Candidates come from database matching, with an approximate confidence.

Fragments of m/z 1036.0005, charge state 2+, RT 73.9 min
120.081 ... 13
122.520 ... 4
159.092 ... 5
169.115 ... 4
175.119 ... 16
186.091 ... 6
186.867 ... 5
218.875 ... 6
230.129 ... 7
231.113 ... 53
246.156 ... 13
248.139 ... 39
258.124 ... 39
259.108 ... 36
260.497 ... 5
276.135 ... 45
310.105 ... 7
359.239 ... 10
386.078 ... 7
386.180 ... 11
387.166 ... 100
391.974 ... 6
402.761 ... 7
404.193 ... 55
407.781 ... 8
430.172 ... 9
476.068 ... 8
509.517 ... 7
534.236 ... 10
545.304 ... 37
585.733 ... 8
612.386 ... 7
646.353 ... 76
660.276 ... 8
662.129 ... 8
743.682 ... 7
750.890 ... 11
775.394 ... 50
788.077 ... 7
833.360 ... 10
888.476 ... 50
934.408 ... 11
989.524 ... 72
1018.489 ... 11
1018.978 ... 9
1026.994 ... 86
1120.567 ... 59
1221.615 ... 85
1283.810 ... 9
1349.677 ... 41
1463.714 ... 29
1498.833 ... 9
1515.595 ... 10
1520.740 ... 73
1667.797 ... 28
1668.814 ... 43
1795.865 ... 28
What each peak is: 175.119 y1 +R, 246.156 y2 +A, 359.239 y3 +I, 545.304 y5 +GE, 646.353 y6 +T, 775.394 y7 +E, 888.476 y8 +L, 989.524 y9 +T, 1120.567 y10 +M, 1221.615 y11 +T, 1349.677 y12 +Q, 1463.714 y13 +N, 1520.740 y14 +G, 1667.797 y15 +F, 1795.865 y16 +Q, 276.135 b2 +QF, 404.193 b3 +Q, 258.124 b2-H2O, 259.108 b2-NH3, 386.180 b3-H2O, 387.166 b3-NH3, 534.236 b4-NH3, 833.360 b7-NH3, 934.408 b8-NH3, 248.139 a2, 1026.994 parent-H2O^2+, 120.081 immonium F, 1668.814 y15 isotope
Sequences that fit: {"QFQFGNQTMTLETGEIAR": 0.99}
Molecular formula: C89H139N25O30S | Calculated mass: 2069.9840 Da | Share of listed intensity explained: 82% | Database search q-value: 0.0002 | Protein: Polyribonucleotide nucleotidyltransferase (pnp, A0A2K8U6C0) | Location: 9-26 | Species: Candidatus Thiodictyon | Observed mass: 2069.986 Da | Stretches of unproven order: Q1-F2, G14-E15

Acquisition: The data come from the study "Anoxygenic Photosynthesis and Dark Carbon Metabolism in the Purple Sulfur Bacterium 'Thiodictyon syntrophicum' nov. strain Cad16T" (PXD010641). This sample is of Candidatus Thiodictyon syntrophicum str. Cad16 origin. The sample: strain: Cad16T; genome: GCA_002813775.1; material: cells from in situ dialysis bag culture; medium: autotrophic Pfennig's medium II; setting: Lake Cadagno chemocline, in situ. Protease for the digest: trypsin. Spectra were acquired by HCD fragmentation; the instrument was Q Exactive.